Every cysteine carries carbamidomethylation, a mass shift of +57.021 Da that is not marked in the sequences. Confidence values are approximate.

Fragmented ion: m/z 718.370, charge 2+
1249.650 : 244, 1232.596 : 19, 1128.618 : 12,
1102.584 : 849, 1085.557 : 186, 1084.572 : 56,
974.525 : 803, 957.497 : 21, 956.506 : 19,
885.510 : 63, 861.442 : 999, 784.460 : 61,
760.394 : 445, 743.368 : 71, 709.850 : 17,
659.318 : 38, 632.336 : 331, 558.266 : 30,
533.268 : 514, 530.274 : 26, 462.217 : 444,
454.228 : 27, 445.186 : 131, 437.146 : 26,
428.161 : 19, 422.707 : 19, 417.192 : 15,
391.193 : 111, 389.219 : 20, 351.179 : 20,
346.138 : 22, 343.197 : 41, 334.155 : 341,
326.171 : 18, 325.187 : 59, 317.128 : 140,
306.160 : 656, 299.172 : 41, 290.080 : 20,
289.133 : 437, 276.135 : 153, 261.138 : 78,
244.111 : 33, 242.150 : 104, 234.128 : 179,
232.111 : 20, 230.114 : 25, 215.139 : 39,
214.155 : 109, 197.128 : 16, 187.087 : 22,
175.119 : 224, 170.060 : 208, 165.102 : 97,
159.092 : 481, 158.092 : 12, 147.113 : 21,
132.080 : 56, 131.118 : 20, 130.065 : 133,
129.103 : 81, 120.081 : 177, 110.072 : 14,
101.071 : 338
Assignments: {"101.071": "imm Q", "120.081": "imm F", "158.092": "y1-NH3", "159.092": "imm W", "175.119": "y1", "197.128": "internal-LT-H2O", "214.155": "internal-QL-CO", "215.139": "internal-LT", "230.114": "internal-TQ", "242.150": "internal-QL", "276.135": "internal-FQ", "299.172": "internal-QVA", "306.160": "a2", "325.187": "internal-QLT-H2O", "334.155": "b2", "343.197": "internal-QLT", "389.219": "internal-FQL", "391.193": "y3", "422.707": "y8-NH3^2+", "445.186": "b3-NH3", "462.217": "b3", "533.268": "y5", "558.266": "b4-NH3", "632.336": "y6", "659.318": "b5-NH3", "709.850": "parent-NH3^2+", "743.368": "y7-NH3", "760.394": "y7", "861.442": "y8", "956.506": "b8-H2O", "1084.572": "y10-H2O", "1085.557": "y10-NH3", "1102.584": "y10", "1249.650": "y11"}
Hits: {"WFQLTQVAASER": "firm"}
Elemental formula: C65H98N18O19
Matched intensity: 73%
Backbone bonds with an ion: 9 of 11
Protein match: aspartate-semialdehyde dehydrogenase (asd, A0A060HJF8)

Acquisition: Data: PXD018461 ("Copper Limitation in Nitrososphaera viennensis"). The analysed material came from Nitrososphaera viennensis EN76. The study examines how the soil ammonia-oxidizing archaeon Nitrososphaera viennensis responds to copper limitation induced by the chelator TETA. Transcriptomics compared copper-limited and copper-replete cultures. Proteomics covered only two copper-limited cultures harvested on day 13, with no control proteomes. The sample: strain: EN76; material: cells; treatment: copper limitation (TETA chelator); time: 13 days; extract: TRIzol protein extract. enzyme=trypsin. MS used: Q Exactive Plus. The peak lists were processed by MaxQuant, which moves fragments of known charge to their 1+ m/z.